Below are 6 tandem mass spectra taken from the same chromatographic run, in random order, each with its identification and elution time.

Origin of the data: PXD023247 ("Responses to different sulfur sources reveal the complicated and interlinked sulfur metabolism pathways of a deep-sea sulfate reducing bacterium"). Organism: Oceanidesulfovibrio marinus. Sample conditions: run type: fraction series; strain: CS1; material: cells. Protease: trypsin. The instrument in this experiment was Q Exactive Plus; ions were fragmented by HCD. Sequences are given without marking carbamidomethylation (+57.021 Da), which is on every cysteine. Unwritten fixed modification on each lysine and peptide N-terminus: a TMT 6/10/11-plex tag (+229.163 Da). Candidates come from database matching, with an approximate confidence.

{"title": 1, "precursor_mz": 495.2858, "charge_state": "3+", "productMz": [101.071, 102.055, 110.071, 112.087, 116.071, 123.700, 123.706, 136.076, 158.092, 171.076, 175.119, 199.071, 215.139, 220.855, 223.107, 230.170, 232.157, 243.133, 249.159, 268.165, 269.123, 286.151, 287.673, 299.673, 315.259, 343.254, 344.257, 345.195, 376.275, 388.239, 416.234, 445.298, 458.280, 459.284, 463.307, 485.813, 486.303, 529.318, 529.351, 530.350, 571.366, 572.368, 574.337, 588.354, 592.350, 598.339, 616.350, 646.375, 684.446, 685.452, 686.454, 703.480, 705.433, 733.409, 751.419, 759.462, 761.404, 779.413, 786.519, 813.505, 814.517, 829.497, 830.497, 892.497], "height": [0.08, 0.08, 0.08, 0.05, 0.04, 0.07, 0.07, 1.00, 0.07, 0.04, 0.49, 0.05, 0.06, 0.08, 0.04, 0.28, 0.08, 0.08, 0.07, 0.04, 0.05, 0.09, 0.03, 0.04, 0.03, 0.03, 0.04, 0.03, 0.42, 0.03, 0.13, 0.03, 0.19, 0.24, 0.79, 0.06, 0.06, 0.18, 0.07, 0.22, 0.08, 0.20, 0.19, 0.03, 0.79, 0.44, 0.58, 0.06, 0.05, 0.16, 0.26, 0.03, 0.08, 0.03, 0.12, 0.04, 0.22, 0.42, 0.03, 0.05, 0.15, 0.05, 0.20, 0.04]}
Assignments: imm(Y) = 136.076, y3 = 592.350, y2 = 463.307, b4 = 616.350, b4-H2O = 598.339, b5 = 779.413, y1 = 376.275, intact tag = 230.170, b5-H2O = 761.404, y3-H2O = 574.337, b3 = 529.318, b2 = 416.234, a5 = 751.419, y4 = 705.433, y2++ = 232.157, imm(E) = 102.055, int IE = 243.133, int IE-CO = 215.139, b6 = 892.497, b1 = 345.195, a2 = 388.239, y3-H2O++ = 287.673, y2-H2O = 445.298, a4 = 588.354
Suggested sequence: DAISYIESK
Confidence in the match: high
Close rivals: none in contention
RT (min): 37.1

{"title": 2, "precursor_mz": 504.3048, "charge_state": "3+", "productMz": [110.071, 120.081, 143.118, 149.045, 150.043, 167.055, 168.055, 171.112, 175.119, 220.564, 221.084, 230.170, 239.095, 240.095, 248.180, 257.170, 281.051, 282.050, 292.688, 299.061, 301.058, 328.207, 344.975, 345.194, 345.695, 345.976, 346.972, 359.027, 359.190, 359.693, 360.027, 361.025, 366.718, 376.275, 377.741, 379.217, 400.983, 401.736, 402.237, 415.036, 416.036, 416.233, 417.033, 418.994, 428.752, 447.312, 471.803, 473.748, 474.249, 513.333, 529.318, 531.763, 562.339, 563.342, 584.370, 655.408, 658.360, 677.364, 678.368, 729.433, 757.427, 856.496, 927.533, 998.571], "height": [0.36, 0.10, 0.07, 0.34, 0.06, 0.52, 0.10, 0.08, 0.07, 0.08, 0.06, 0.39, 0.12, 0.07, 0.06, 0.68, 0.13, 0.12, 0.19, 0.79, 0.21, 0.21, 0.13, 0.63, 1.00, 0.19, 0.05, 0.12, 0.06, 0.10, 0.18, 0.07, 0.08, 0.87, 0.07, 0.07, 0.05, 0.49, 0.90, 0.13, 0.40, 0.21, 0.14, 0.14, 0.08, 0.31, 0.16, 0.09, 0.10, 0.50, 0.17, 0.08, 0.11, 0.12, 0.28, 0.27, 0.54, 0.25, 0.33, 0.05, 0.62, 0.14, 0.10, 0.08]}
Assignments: y1 = 376.275, y2++ = 257.170, b5 = 757.427, b4 = 658.360, y2 = 513.333, intact tag = 230.170, imm(H) = 110.071, y3 = 584.370, y4 = 655.408, y4++ = 328.207, y3++ = 292.688, b3 = 529.318, b6 = 856.496, b7 = 927.533, b8 = 998.571, y5++ = 377.741, a5 = 729.433
Suggested sequence: LADEVVAAHK
Confidence in the match: high
Close rivals: none in contention
RT (min): 27.9

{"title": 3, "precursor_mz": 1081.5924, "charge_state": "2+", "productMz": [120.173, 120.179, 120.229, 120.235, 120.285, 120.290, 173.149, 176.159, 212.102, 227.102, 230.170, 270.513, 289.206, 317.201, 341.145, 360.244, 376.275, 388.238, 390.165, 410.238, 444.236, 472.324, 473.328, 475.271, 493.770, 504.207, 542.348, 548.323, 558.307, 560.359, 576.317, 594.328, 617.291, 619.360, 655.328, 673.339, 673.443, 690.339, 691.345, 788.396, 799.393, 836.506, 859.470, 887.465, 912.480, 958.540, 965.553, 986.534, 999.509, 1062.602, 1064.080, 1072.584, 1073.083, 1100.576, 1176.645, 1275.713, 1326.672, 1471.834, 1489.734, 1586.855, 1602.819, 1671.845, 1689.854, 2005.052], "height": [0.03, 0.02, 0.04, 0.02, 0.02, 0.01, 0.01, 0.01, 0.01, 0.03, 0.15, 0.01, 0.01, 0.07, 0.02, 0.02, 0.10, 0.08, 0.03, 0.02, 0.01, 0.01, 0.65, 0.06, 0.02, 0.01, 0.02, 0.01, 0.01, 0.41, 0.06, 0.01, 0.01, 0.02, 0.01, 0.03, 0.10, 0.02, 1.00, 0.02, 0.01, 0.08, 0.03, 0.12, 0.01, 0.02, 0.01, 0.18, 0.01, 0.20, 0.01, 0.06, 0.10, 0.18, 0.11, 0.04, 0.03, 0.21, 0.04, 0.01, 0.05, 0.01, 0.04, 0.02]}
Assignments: b5 = 691.345, y2 = 473.328, y3 = 560.359, y11 = 1471.834, y7 = 1062.602, b9 = 1100.576, b8 = 986.534, intact tag = 230.170, b7 = 887.465, y8 = 1176.645, y1 = 376.275, precursor-NH3++ = 1073.083, y4 = 673.443, b2 = 388.238, y5 = 836.506, b1 = 317.201, b4 = 576.317, b3 = 475.271, precursor-H2O++ = 1072.584, b13 = 1602.819, y9 = 1275.713, b14 = 1689.854, b12 = 1489.734, a7 = 859.470, b11 = 1326.672, b5-H2O = 673.339, int PEY = 390.165, int PE = 227.102, y3-H2O = 542.348, b6 = 788.396, a8 = 958.540, int PVVN = 410.238, a2 = 360.244, int NPE = 341.145, a1 = 289.206, y12 = 1586.855, a4 = 548.323, int NP = 212.102, int NPEY = 504.207, b14-H2O = 1671.845, y6 = 965.553, b4-H2O = 558.307
Suggested sequence: SASTDPVVNPEYISPK
Confidence in the match: high
Close rivals: none in contention
RT (min): 36.0

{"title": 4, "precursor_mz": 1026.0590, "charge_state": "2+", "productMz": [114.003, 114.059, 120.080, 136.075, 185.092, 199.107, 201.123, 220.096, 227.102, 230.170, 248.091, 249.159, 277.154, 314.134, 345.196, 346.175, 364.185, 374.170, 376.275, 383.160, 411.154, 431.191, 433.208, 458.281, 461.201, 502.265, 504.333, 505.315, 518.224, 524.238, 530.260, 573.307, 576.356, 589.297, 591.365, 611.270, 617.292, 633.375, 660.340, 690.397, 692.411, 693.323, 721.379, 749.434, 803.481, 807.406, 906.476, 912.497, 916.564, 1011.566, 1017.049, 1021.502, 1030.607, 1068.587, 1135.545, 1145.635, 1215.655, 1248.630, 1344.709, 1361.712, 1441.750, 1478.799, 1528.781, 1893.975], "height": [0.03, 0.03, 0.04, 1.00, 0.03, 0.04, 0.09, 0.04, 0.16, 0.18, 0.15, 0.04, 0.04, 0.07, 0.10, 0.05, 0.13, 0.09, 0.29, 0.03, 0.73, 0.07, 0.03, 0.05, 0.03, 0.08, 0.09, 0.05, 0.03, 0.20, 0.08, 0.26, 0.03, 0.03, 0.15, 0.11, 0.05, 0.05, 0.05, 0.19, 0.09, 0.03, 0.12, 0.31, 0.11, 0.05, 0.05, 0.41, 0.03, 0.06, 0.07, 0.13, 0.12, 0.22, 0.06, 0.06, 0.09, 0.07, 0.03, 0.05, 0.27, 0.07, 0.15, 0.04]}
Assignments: y1 = 376.275, b3 = 573.307, y5 = 690.397, intact tag = 230.170, b13-H2O = 1528.781, b7 = 1021.502, y8 = 1030.607, y6 = 803.481, b1 = 345.196, y12 = 1478.799, b9 = 1248.630, precursor-H2O++ = 1017.049, b8 = 1135.545, y9 = 1145.635, y4 = 633.375, b6 = 906.476, b5 = 807.406, y2 = 505.315, b2 = 458.281, b4 = 660.340, b10 = 1361.712, imm(F) = 120.080, y7 = 916.564, y3 = 576.356
Suggested sequence: DIDSFVDNIIGGAEK
Confidence in the match: high
Close rivals: none in contention
RT (min): 56.4

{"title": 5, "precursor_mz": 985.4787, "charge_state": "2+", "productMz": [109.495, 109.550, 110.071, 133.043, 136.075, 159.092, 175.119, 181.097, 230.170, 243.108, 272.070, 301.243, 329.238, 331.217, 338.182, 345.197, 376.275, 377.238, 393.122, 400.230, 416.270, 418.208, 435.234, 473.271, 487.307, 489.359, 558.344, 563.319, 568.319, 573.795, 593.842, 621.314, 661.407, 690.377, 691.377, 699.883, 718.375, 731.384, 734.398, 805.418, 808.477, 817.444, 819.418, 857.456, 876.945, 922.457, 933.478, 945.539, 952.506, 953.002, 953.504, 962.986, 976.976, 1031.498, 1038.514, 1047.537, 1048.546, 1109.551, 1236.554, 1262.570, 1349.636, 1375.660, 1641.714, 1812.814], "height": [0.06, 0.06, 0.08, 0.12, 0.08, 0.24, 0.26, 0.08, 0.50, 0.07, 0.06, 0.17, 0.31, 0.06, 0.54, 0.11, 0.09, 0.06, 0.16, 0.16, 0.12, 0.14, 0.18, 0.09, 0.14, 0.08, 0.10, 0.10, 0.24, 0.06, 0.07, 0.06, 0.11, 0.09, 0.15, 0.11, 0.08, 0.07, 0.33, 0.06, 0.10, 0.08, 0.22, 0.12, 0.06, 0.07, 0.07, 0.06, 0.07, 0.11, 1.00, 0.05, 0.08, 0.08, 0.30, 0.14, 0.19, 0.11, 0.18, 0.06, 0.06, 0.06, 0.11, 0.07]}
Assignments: y2 = 338.182, intact tag = 230.170, y5 = 734.398, b1 = 329.238, y1 = 175.119, imm(W) = 159.092, b10 = 1236.554, y3 = 435.234, a1 = 301.243, b3 = 487.307, y3-NH3 = 418.208, b2 = 416.270, imm(C(cam)) = 133.043, y14 = 1641.714, b4 = 558.344, a5 = 690.377, imm(Y) = 136.075, b5 = 718.375, b6 = 817.444, b11 = 1349.636, y4 = 621.314
Suggested sequence: VSAACVCGSDLWPYR
Confidence in the match: high
Close rivals: none in contention
RT (min): 42.0

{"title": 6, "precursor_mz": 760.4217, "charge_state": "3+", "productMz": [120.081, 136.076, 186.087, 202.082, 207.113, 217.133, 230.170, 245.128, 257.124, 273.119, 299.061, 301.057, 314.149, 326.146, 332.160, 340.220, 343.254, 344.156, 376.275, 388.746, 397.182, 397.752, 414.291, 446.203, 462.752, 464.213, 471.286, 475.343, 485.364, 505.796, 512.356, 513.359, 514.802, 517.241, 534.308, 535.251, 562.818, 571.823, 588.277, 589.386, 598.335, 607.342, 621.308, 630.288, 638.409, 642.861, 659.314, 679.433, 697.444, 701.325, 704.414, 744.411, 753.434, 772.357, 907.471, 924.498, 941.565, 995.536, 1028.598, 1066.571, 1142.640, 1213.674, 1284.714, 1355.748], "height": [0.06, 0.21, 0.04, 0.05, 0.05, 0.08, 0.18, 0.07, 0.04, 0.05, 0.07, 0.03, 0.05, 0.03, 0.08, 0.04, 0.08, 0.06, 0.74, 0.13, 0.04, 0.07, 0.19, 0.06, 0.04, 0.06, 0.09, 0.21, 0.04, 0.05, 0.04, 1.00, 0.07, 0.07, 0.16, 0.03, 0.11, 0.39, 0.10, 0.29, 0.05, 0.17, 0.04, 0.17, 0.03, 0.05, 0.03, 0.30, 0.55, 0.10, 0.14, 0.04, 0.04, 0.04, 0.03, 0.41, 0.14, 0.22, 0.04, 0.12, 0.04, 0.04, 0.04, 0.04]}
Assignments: b3 = 513.359, y1 = 376.275, b5 = 697.444, y6 = 924.498, b5-H2O = 679.433, y3 = 589.386, y7 = 995.536, imm(Y) = 136.076, y2 = 475.343, b2 = 414.291, intact tag = 230.170, y4 = 704.414, b7 = 941.565, y8 = 1066.571, int PF-CO = 217.133, b1 = 343.254, int SPF = 332.160, int PFSGGA = 517.241, int PF = 245.128, int PFSGG = 446.203, imm(F) = 120.081, int SGG = 202.082, int SGGA = 273.119, int SPF-H2O = 314.149, int GGA = 186.087, a3 = 485.364, b8 = 1028.598, y6++ = 462.752, y5-NH3 = 744.411, b12 = 1284.714, int GGAA = 257.124, b11 = 1213.674, b10 = 1142.640, b13 = 1355.748, y6-NH3 = 907.471
Suggested sequence: IAVPSPFSGGAAAYGDNVK
Confidence in the match: high
Close rivals: none in contention
RT (min): 47.2